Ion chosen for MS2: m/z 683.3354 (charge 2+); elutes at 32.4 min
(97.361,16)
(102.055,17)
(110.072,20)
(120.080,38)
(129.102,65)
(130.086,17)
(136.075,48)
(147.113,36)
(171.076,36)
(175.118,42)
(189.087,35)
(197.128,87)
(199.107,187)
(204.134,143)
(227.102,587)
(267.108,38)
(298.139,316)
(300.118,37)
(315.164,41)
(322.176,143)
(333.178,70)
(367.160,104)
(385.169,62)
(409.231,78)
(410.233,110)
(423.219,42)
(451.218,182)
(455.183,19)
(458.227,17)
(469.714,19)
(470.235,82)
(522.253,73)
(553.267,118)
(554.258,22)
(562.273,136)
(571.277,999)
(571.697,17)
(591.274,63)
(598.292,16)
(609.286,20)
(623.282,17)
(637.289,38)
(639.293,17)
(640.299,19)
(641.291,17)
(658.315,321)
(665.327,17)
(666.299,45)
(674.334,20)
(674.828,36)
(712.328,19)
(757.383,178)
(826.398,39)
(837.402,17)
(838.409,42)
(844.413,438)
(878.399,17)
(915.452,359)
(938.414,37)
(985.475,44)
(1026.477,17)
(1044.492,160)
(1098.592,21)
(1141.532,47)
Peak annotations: {"147.11": "y1 +K", "204.13": "y2 +G", "333.18": "y3 +E", "470.24": "y4 +H", "571.28": "y5 +T", "658.32": "y6 +S", "757.38": "y7 +V", "844.41": "y8 +S", "915.45": "y9 +A", "458.23": "y9 2+", "1044.49": "y10 +E", "322.18": "b3 +(pyro)-QLP", "451.22": "b4 +E", "522.25": "b5 +A", "609.29": "b6 +S", "129.10": "y1-H2O", "130.09": "y1-NH3", "315.16": "y3-H2O", "553.27": "y5-H2O", "554.26": "y5-NH3", "640.30": "y6-H2O", "641.29": "y6-NH3", "826.40": "y8-H2O", "1026.48": "y10-H2O", "562.27": "y11-H2O 2+", "591.27": "b6-H2O", "197.13": "a2", "674.33": "prec-H2O 2+", "674.83": "prec-NH3 2+", "171.08": "internal-ST-H2O", "189.09": "internal-ST", "199.11": "internal-PE-CO", "227.10": "internal-PE", "267.11": "internal-HE", "298.14": "internal-PEA", "385.17": "internal-PEAS", "102.06": "immonium E", "110.07": "immonium H"}
Peptide call: (pyro)-QLPEASVSTHEGK (0.99)
Calculated monoisotopic mass: 1364.6572 Da
Error: -0.7 ppm
Backbone bonds with an ion: 10 of 12
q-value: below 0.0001
Protein match: D-3-phosphoglycerate dehydrogenase (Pden_0814, A1B082)
Position in protein: 117-129

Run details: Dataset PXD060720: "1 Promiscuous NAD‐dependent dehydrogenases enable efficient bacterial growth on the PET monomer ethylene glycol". The sample was taken from Paracoccus denitrificans SD1. Experimental condition: material: cells. Peptides were produced with trypsin as the protease. Data were collected with HCD fragmentation on Orbitrap Exploris 480.